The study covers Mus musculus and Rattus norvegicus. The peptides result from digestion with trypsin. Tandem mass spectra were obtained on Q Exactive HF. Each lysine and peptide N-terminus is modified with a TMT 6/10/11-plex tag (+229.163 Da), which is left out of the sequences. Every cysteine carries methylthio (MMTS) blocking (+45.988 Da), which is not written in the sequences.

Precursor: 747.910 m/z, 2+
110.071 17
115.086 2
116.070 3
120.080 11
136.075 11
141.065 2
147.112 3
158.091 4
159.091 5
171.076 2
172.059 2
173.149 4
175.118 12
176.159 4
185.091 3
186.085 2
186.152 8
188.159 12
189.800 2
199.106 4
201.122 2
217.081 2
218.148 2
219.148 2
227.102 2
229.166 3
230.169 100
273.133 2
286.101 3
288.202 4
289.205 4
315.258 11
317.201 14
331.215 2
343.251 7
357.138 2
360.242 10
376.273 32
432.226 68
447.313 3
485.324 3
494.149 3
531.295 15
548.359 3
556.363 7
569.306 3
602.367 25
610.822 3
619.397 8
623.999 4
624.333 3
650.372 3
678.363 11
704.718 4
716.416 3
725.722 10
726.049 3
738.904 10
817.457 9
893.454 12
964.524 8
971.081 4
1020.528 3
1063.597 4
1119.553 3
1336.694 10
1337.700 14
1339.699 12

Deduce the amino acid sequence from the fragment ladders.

Precursor m/z 747.910 at 2+ works out to 1493.805 Da neutral mass.

y ladder, read from the C-terminal end, beginning with water plus a proton (19.018):
y1 376.273: +357.255 = K(+229.16)
y3 602.367: +226.094 = a gap consistent with E + P
y4 716.416: +114.049 = N
y5 817.457: +101.041 = T
y6 964.524: +147.067 = F
y7 1063.597: +99.073 = V
Taking the last y ion from MH+ leaves 431.22 = a gap consistent with D + S, after taking off the terminal +229.16

b ladder from the N-terminus, baseline proton = 1.007:
b1 317.201: +316.194 = S with the terminal +229.16
b2 432.226: +115.025 = D
b3 531.295: +99.069 = V
b4 678.363: +147.068 = F
b6 893.454: +215.091 = a gap consistent with N + T, or Q + S
b8 1119.553: +226.099 = a gap consistent with E + P
The last b ion falls 357.25 short of MH+ minus water, which corresponds to K(+229.16)

Result: SDVFTN(226.099 Da)K, incomplete where a mass is shown.

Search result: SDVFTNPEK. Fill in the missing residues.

226.099: PE, 226.095 by calculation
Whole peptide: calculated 1493.813 Da, measured 1493.805.

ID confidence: firm
Peak labels: 376.273 y(1); 602.367 y(3); 716.416 y(4); 817.457 y(5); 964.524 y(6); 1063.597 y(7); 317.201 b(1); 432.226 b(2); 531.295 b(3); 678.363 b(4); 893.454 b(6); 1119.553 b(8); 289.205 a(1); 650.372 a(4); 738.904 precursor-18^2; 120.080 F immonium; 230.169 cleaved tag